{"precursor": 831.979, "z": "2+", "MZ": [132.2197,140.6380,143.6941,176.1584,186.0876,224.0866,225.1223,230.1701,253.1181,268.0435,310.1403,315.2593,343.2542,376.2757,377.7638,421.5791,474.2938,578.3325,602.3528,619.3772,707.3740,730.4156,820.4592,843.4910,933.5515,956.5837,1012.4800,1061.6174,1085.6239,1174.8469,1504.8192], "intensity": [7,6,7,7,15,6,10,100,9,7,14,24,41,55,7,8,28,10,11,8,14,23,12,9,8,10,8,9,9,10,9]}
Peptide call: (tmt)-LMQQLLESDK(tmt) (99%)
Monoisotopic mass: 1661.9428 Da; Share of listed intensity explained: 73%; Cleavages seen: 8 of 9; Protein: Stalled ribosome sensor GCN1 (GCN1, Q92616)
Annotated peaks:
230.1701  intact tag
376.2757  y1
343.2542  b1
474.2938  b2
315.2593  a1
730.4156  b4
707.3740  y4
820.4592  y5
602.3528  b3
578.3325  y3
956.5837  b6
1085.6239  b7
843.4910  b5
1061.6174  y7
933.5515  y6

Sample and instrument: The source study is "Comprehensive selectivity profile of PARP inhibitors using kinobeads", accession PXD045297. The analysed material came from Homo sapiens. Sample conditions: material: lysate mix of HEK293, K-562, HepG2 cells and placenta; method: kinobeads pull-down, TMT labelled. The proteins had been digested by trypsin.